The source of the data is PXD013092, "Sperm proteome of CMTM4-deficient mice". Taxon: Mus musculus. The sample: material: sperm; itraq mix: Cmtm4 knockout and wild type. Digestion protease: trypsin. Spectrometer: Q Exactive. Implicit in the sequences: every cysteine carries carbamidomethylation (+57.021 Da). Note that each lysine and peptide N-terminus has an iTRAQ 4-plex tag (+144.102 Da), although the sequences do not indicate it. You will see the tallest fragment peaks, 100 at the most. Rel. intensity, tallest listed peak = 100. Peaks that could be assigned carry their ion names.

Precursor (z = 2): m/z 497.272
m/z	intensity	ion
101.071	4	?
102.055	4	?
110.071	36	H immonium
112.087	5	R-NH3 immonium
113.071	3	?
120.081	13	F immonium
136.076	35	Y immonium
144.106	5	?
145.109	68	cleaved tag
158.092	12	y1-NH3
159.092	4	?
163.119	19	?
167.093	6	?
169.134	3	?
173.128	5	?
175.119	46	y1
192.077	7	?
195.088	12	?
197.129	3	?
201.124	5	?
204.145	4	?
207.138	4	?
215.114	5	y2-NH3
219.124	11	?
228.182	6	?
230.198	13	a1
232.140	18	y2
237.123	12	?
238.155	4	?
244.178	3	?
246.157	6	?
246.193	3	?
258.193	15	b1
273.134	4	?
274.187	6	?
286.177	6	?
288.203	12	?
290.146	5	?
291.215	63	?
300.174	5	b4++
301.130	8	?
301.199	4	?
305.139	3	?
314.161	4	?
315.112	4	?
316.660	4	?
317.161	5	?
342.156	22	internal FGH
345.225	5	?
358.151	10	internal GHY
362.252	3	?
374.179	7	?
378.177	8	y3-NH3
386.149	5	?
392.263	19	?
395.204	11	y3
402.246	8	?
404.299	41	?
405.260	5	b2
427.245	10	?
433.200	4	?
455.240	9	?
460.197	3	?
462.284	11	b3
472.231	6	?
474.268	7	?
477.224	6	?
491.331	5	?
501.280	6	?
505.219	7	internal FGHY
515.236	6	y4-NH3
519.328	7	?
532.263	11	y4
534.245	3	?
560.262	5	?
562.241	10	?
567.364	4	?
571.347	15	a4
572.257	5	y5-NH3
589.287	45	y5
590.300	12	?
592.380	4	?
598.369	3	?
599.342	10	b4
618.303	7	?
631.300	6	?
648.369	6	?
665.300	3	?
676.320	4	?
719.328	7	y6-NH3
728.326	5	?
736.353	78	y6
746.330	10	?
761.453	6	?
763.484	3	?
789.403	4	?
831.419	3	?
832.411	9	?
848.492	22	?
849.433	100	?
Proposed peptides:
1. LFGHYGR [near certain, 99%]
PTMs: only the fixed ones; Matched intensity: 45%; Bond coverage: 6 of 6; Source protein: CUB and zona pellucida-like domain-containing protein 1 (Cuzd1, P70412); Termini: one end was not made by the enzyme; Order not fixed by the main ion series: none